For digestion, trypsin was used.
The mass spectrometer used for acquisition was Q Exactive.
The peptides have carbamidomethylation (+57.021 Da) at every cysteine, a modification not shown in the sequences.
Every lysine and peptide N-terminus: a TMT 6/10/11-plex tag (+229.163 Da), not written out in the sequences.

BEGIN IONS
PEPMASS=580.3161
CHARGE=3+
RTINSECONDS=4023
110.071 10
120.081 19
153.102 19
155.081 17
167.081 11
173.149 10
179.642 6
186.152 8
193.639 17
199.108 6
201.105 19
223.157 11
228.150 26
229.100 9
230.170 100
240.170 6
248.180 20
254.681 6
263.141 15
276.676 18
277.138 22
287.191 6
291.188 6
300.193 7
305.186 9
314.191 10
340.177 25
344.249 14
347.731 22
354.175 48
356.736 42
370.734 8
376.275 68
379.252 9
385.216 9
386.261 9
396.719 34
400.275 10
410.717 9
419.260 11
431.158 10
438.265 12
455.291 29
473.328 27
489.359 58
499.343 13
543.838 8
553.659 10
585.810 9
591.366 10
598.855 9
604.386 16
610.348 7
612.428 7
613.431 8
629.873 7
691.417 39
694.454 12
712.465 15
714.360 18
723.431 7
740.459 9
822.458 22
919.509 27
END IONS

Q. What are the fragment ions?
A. 376.275 (y1); 489.359 (y2); 604.386 (y3); 691.417 (y4); 822.458 (y5); 919.509 (y6); 193.639 (b1^2+); 277.138 (b2^2+); 354.175 (b4^2+); 410.717 (b5^2+); 455.291 (b2-98); 228.150 (b2-98^2+); 276.676 (b3-98^2+); 305.186 (b4-98^2+); 431.158 (int(PMSD)); 230.170 (cleaved tag)

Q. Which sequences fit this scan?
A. RS[Phospho]PGLPMSDLK
Confidence in the match: near certain, 99%

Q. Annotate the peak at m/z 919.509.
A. Peak at m/z 919.509, assigned y6: the last 6 residues (PMSDLK), charge 1+.

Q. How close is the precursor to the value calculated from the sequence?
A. The theoretical value, m/z 580.3158, yields a relative error of +0.6 ppm.